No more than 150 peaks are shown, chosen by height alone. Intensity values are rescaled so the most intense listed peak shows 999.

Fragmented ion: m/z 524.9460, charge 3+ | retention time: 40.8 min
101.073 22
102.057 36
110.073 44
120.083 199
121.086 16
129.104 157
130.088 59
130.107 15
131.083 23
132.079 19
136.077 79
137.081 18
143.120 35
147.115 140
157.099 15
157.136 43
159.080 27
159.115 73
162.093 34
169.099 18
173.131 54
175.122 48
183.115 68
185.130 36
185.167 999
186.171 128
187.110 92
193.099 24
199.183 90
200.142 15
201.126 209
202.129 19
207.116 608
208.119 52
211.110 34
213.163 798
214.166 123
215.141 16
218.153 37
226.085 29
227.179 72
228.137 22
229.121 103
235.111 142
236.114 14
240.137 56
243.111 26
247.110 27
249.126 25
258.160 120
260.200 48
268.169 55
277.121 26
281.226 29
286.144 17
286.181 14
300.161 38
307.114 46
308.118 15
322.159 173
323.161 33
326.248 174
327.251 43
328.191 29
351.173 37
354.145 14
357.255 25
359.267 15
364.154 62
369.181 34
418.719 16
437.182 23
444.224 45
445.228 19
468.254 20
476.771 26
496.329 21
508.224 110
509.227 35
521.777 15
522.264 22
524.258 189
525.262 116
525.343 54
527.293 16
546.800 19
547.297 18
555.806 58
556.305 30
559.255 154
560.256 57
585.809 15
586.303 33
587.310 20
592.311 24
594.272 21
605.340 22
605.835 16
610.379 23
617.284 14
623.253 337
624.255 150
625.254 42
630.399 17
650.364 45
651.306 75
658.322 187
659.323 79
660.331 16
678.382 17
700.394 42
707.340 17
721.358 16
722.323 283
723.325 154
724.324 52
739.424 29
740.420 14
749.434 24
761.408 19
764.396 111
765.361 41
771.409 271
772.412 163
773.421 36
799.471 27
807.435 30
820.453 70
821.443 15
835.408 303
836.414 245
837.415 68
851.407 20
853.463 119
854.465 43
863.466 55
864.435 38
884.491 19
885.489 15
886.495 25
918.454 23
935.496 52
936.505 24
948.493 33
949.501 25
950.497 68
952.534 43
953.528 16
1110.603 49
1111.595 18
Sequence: SFEVGTVNENHVLK
Match probability: 99%
Modified residues: none | Elemental formula: C69H109N19O23 | Calculated monoisotopic mass: 1571.7944 Da | Precursor mass error: +13.8 ppm | Share of listed intensity explained: 20% | Protein: ABC transporter ATP-binding protein (RAK27_06770, A0AAW9JPH3) | Location: 13-26
Assigned peaks: {"102.057": "imm. E", "110.073": "imm. H", "120.083": "imm. F", "121.086": "imm. F 13C", "129.104": "y1-H2O", "130.088": "y1-NH3", "130.107": "y1-H2O 13C", "147.115": "y1", "207.116": "a2", "208.119": "a2 13C", "235.111": "b2", "236.114": "b2 13C", "260.200": "y2", "286.144": "int. EVG", "359.267": "y3", "364.154": "b3", "418.719": "y7-NH3 2+", "468.254": "y8-NH3 2+", "476.771": "y8 2+", "496.329": "y4", "527.293": "y9 2+", "546.800": "y10-H2O 2+", "547.297": "y10-H2O 2+ 13C", "555.806": "y10 2+", "556.305": "y10 2+ 13C", "605.340": "y11 2+", "610.379": "y5", "739.424": "y6", "853.463": "y7", "854.465": "y7 13C", "952.534": "y8", "1110.603": "y10"}
Probable co-eluting peptide: VLLVDADM[+15.9949]R (2+), giving y1 175.122, b2 213.163, y2 322.159, b3 326.248, y4 508.224, y5 623.253, y6 722.323, y7 835.408, y8 948.493

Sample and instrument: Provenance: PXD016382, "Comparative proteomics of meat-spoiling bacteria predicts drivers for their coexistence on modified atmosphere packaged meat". The sample: material: bacterial cells; medium: meat simulation medium; time: exponential growth phase. Digestion: trypsin. The measurements used Q Exactive HF-X as the mass spectrometer and HCD for fragmentation.